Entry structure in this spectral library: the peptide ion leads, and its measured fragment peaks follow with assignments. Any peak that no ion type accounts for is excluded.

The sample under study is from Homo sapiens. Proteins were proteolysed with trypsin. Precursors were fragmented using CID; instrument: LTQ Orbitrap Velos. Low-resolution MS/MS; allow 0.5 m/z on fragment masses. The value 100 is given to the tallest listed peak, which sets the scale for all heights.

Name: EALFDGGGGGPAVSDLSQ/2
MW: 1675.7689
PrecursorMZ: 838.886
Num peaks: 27
549.27 59 y5
550.32 18 y5 isotope
576.37 18 b5
648.44 16 y6
690.60 19 b7
747.37 12 b8
786.51 10 b9-H2O
804.34 9 b9
816.63 28 y8
817.74 14 y8 isotope
830.38 100 p-H2O^2
861.43 14 b10
873.58 13 y9
930.67 19 y10
987.60 10 y11
1029.43 19 b12
1044.76 10 y12
1101.66 23 y13
1128.54 94 b13
1129.59 48 b13 isotope
1215.66 12 b14
1216.59 38 y14
1217.73 25 y14 isotope
1363.71 9 y15
1443.70 35 b16
1530.86 14 b17
1531.73 14 b17 isotope
ID confidence: very strong, 99%

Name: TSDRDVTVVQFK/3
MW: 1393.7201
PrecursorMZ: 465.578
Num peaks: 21
328.74 11 b6-H2O^2
337.77 23 b6^2
361.16 34 y6^2
388.25 23 b7^2
401.83 8 y7-H2O^2
422.17 14 y3
437.96 21 b8^2
459.57 53 p-H2O^3
521.27 100 y4
522.30 34 y4 isotope
551.48 10 b10^2
604.04 52 y10^2
620.34 58 y5
621.41 17 y5 isotope
647.42 21 y11^2
674.27 43 b6
675.38 15 b6 isotope
721.44 37 y6
722.51 12 y6 isotope
775.36 22 b7
776.38 9 b7 isotope
ID confidence: very strong, 99%